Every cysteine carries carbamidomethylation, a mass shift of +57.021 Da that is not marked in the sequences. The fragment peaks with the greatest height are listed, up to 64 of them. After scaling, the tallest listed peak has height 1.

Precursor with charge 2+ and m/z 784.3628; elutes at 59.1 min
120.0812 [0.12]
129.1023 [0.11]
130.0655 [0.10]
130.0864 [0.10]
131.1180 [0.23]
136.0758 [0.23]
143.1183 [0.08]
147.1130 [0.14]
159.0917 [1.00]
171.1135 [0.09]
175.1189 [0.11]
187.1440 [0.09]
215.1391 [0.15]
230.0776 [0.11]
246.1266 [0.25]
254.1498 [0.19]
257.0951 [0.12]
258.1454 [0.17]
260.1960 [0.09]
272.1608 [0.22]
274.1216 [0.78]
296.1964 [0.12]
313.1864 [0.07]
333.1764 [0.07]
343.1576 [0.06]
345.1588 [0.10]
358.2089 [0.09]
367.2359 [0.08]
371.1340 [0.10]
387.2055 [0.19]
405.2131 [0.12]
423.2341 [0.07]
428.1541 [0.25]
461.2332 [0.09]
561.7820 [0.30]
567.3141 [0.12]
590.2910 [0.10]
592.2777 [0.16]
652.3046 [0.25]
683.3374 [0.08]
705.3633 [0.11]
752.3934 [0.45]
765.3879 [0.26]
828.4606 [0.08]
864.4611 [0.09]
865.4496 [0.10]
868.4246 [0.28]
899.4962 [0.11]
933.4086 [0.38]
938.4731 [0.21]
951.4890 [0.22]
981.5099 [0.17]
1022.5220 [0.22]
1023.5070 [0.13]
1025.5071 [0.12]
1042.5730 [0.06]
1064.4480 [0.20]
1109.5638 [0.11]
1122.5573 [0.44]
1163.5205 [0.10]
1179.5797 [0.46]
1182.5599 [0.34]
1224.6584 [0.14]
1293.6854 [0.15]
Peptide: SGLFVMPDMNAETR - 90%
Mods: none | Formula: C66H106N18O22S2 | Monoisotopic mass: 1566.7170 Da | Mass error: -3.8 ppm | Cleavages seen: 7 of 13 | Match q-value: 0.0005 | Protein: Nucleoprotein TPR (PSYICH_LOCUS7324, A0A9P0CYE0) | Taxon: Psylliodes chrysocephalus | Neutral mass: 1566.711 Da
Peak annotations: imm F at 120.0812 | y1 at 175.1189 | b3 at 258.1454 | b4-H2O at 387.2055 | b4 at 405.2131 | y5 at 590.2910 | y8 at 933.4086 | y9 at 1064.4480 | b11 at 1163.5205

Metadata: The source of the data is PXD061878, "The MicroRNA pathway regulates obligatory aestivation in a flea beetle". Taxon: Psylliodes chrysocephalus. Sample conditions: material: whole body, adult females (pool of 4). For digestion, trypsin was used. For these measurements the instrument was Q Exactive and fragmentation was done by HCD.